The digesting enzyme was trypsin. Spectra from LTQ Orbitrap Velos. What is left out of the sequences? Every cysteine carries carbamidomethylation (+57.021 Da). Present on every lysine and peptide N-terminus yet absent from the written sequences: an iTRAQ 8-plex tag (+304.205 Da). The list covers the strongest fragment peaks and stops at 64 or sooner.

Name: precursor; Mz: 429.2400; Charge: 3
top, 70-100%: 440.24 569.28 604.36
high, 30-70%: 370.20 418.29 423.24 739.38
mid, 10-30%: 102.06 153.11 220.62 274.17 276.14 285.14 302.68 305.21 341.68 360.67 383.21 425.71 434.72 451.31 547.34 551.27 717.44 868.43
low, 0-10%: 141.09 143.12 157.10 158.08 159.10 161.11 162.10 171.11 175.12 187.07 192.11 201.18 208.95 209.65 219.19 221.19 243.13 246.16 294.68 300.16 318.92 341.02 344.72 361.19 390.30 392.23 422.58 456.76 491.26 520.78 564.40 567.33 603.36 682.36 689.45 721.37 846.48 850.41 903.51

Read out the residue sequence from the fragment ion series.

Precursor at m/z 429.2400 and 3+, hence neutral mass 1284.698 Da.

y series, reading in from the C-terminus, initial value water plus a proton (19.018):
y1 175.12: +156.10 = R
y2 246.16: +71.04 = A
y3 383.21: +137.05 = H
y4 440.24: +57.03 = G
y5 569.28: +129.04 = E
y6 682.36: +113.08 = L/I
y7 739.38: +57.02 = G
y8 868.43: +129.05 = E
Remaining mass between the last y ion and MH+: 417.28 = L/I with the terminal +304.21

b series | from N-terminus | start H+ (1.007):
b1 418.29: +417.28 = L/I with the terminal +304.21
b2 547.34: +129.05 = E
b3 604.36: +57.02 = G
b4 717.44: +113.08 = L/I
b5 846.48: +129.04 = E
b6 903.51: +57.03 = G
What is left from the last b ion to MH+ less water: 364.18 = an unassigned stretch

Peptide matched to the spectrum: LEGLEGHAR, computed mass 1284.709 Da. Caveat: nothing in these steps tells L from I.

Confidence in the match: secure
Peak annotations: immonium E (102.06); GL-CO internal (143.12); GL internal (171.11); y1 (175.12); EG internal (187.07); y3^2 (192.11); y4^2 (220.62); LE internal (243.13); y2 (246.16); y5-H2O^2 (276.14); y5^2 (285.14); EGL internal (300.16); y6^2 (341.68); y7-H2O^2 (361.19); y7^2 (370.20); y3 (383.21); a1 (390.30); b1 (418.29); parent-H2O^3 (423.24); y8-H2O^2 (425.71); y8^2 (434.72); y4 (440.24); b7^2 (520.78); b2 (547.34); y5-H2O (551.27); y5 (569.28); b3 (604.36); y6 (682.36); a4 (689.45); b4 (717.44); y7-H2O (721.37); y7 (739.38); b5 (846.48); y8-H2O (850.41); y8 (868.43); b6 (903.51)